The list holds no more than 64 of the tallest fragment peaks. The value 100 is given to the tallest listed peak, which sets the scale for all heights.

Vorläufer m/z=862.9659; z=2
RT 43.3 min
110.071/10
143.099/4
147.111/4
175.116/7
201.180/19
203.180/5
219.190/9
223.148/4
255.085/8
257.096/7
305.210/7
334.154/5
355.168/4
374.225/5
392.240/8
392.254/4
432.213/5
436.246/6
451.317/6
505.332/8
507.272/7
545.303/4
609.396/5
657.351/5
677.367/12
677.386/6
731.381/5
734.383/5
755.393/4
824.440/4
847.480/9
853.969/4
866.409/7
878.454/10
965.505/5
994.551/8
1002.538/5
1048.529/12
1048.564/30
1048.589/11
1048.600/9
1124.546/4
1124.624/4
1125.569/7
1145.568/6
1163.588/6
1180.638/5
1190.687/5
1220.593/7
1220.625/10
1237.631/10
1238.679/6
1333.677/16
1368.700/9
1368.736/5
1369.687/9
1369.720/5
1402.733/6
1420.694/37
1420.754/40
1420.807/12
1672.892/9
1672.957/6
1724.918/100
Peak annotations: y1 +R 175.116, y3 +QE 432.213, y4 +I 545.303, y5 +W 731.381, y6 +F 878.454, y8 +GI 1048.564, y9 +D 1163.588, y10 +G 1220.593, y11 +L 1333.677, b1 +(+304.21)-S 392.240, b2 +L 505.332, b4 +GD 677.386, b6 +GI 847.480, b7 +F 994.551, b8 +W 1180.638, y9-H2O 1145.568, precursor-H2O^2+ 853.969, precursor 1724.918, intact tag 305.210
Peptide: (+304.21)-SLGDGIFWIQER, probability 99%
Elemental formula: C72[13C]7H121N20[15N]O22
Error: -1.6 ppm
Matched intensity: 40%
Bond coverage: 9 of 11

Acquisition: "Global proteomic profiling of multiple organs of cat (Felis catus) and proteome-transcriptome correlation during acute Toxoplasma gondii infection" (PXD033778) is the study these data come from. Sample from Felis catus. Sample conditions: time: 7 days post-infection. The digest was prepared with trypsin. The mass spectrometer used for acquisition was TripleTOF 5600.